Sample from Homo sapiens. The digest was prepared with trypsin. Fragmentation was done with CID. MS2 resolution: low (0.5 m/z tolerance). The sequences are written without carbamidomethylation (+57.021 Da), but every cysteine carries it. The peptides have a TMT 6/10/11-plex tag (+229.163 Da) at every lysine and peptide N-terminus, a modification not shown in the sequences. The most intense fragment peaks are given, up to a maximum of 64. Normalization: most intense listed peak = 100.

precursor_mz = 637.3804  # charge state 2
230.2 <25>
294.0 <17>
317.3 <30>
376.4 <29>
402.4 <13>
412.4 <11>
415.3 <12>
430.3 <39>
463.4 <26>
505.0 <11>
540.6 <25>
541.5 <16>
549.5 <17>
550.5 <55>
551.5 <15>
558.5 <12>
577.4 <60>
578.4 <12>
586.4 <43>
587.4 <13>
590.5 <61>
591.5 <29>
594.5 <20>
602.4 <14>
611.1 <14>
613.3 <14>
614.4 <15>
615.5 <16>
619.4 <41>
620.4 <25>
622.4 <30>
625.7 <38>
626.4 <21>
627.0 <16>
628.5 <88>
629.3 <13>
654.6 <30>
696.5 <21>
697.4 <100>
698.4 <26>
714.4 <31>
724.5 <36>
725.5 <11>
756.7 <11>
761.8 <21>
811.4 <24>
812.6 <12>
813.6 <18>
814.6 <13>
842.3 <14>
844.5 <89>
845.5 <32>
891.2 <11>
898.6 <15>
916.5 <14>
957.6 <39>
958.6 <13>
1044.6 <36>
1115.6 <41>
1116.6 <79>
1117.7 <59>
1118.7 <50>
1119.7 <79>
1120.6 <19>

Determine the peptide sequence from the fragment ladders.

Precursor at m/z 637.3804 and 2+, hence neutral mass 1272.746 Da.

The y ladder begins at 19.018 (water plus a proton) and is read from the C-terminus:
y1 376.4: +357.4 = K(+229.16)
y2 463.4: +87.0 = S
y3 550.5: +87.1 = S
y4 697.4: +146.9 = F
y5 844.5: +147.1 = F
y6 957.6: +113.1 = L/I
Remaining mass between the last y ion and MH+: 316.2 = S with the terminal +229.16

The b ladder begins at 1.007 (a proton) and is read from the N-terminus:
b1 317.3: +316.3 = S with the terminal +229.16
b2 430.3: +113.0 = L/I
b3 577.4: +147.1 = F
b4 724.5: +147.1 = F
b5 811.4: +86.9 = S
b6 898.6: +87.2 = S
MH+ minus water minus the last b ion: 357.1 = K(+229.16)

matched_peptide = SLFFSSK; calculated_mass = 1272.748 Da. Note that the steps do not separate L from I.

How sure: almost certain
Assigned peaks:
  317.3 b1+
  376.4 y1+
  402.4 a2+
  412.4 b2-H2O+
  430.3 b2+
  463.4 y2+
  549.5 a3+
  550.5 y3+
  551.5 y3+ isotope
  577.4 b3+
  578.4 b3+ isotope
  628.5 parent-H2O++
  696.5 a4+
  697.4 y4+
  698.4 y4+ isotope
  724.5 b4+
  725.5 b4+ isotope
  811.4 b5+
  844.5 y5+
  845.5 y5+ isotope
  898.6 b6+
  957.6 y6+
  958.6 y6+ isotope